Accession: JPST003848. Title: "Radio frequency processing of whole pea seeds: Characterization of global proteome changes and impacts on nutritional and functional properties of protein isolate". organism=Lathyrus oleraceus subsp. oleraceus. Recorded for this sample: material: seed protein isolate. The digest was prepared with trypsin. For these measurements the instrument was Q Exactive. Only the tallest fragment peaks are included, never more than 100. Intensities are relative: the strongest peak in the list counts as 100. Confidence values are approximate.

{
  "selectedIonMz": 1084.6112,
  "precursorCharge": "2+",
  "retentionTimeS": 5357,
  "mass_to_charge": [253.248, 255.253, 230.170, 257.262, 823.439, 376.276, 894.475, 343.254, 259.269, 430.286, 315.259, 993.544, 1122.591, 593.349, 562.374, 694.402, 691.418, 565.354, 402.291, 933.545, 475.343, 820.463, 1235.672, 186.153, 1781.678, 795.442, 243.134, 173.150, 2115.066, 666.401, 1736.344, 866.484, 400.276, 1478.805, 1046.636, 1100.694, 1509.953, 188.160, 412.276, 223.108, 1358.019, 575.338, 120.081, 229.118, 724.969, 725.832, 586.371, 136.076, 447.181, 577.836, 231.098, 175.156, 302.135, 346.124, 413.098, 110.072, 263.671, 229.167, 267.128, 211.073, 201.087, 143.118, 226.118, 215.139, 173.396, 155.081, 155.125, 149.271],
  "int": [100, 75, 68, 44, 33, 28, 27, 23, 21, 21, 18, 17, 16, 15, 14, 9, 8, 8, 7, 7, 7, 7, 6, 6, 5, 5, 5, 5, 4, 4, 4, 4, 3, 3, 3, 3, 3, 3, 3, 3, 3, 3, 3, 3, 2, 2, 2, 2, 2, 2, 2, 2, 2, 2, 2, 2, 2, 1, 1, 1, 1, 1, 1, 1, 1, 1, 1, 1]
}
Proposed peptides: {"(tmt)-LSYTEAVEILEESVK(tmt)": "confident"}
Modified residues: a TMT 6/10/11-plex tag on the N-terminus and a TMT 6/10/11-plex tag on K15 | Formula: C92[13C]8H164N18[15N]2O32 | Matched intensity: 54% | Cleavages seen: 14 of 14 | Organism: Pisum sativum | Precursor neutral mass: 2167.208 Da | Order not fixed by the main ion series: none
Annotated peaks: 136.08 Imm-Y; 201.09 internal EA; 215.14 internal EI-28; 229.12 internal VE; 230.17 intact tag; 231.10 internal TE; 243.13 internal EI; 302.14 internal TEA; 315.26 a1; 343.25 b1; 346.12 internal EES; 376.28 y1; 402.29 a2; 412.28 b2-18; 430.29 b2; 475.34 y2; 562.37 y3; 565.35 a3; 575.34 b3-18; 593.35 b3; 666.40 a4; 691.42 y4; 694.40 b4; 795.44 a5; 820.46 y5; 823.44 b5; 866.48 a6; 894.48 b6; 933.55 y6; 993.54 b7; 1046.64 y7; 1122.59 b8; 1235.67 b9